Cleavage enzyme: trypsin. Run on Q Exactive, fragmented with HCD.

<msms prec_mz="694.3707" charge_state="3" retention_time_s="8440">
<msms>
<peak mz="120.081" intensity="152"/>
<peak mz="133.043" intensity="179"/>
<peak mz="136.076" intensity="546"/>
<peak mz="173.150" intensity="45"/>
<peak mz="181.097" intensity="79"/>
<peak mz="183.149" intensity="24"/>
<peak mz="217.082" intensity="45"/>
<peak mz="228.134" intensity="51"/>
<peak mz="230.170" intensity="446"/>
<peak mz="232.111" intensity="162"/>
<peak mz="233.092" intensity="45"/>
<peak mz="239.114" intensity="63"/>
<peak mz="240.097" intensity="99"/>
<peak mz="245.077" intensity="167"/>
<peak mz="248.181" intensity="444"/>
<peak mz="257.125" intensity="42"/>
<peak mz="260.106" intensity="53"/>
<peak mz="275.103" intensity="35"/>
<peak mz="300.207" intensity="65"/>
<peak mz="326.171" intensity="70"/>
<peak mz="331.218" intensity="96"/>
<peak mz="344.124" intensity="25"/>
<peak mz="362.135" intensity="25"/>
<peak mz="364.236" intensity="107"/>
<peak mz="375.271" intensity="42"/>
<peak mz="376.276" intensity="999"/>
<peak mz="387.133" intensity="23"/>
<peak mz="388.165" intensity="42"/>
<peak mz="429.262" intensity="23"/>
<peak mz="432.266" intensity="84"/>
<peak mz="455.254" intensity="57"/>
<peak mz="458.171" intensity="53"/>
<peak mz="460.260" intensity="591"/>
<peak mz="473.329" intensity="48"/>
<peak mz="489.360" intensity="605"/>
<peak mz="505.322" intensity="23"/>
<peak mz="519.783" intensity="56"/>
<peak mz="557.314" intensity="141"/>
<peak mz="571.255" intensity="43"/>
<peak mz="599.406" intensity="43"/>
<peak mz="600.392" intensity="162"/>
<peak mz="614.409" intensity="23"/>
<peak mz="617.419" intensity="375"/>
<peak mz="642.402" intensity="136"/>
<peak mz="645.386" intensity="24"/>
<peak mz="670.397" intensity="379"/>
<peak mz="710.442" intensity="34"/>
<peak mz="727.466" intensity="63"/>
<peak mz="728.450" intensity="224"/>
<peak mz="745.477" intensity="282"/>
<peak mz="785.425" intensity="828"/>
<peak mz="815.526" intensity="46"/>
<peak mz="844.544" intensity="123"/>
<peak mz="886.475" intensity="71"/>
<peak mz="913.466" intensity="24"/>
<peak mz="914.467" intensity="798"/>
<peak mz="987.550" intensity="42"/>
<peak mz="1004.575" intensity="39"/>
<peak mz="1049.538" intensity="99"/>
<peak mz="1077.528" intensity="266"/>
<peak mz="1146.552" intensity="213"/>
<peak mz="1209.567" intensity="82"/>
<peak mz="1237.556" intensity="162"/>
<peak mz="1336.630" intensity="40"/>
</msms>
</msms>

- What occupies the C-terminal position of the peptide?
  Lysine, K.

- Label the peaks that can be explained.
  m/z 376.276: y1 +K[TMT6plex]
m/z 489.360: y2 +L
m/z 617.419: y3 +Q
m/z 745.477: y4 +Q
m/z 844.544: y5 +V
m/z 1004.575: y6 +C[Carbamidomethyl]
m/z 331.218: b1 +[TMT6plex]-T
m/z 460.260: b2 +E
m/z 557.314: b3 +P
m/z 670.397: b4 +I
m/z 785.425: b5 +D
m/z 914.467: b6 +E
m/z 1077.528: b7 +Y
m/z 1237.556: b8 +C[Carbamidomethyl]
m/z 1336.630: b9 +V
m/z 599.406: y3-18
m/z 600.392: y3-17
m/z 727.466: y4-18
m/z 728.450: y4-17
m/z 987.550: y6-17
m/z 432.266: a2
m/z 642.402: a4
m/z 886.475: a6
m/z 1049.538: a7
m/z 1209.567: a8
m/z 217.082: internal-DE-28
m/z 228.134: internal-VQ
m/z 232.111: internal-C[Carbamidomethyl]V-28
m/z 245.077: internal-DE
m/z 257.125: internal-QQ
m/z 260.106: internal-C[Carbamidomethyl]V
m/z 326.171: internal-PID
m/z 388.165: internal-C[Carbamidomethyl]VQ
m/z 133.043: imm(C(cam))
m/z 136.076: imm(Y)
m/z 230.170: intact tag

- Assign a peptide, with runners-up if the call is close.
  [TMT6plex]-TEPIDEYC[Carbamidomethyl]VQQLK[TMT6plex]
Probability: 99%
Runners-up: none

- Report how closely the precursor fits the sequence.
  A theoretical m/z of 694.3712 puts the error at -0.7 ppm.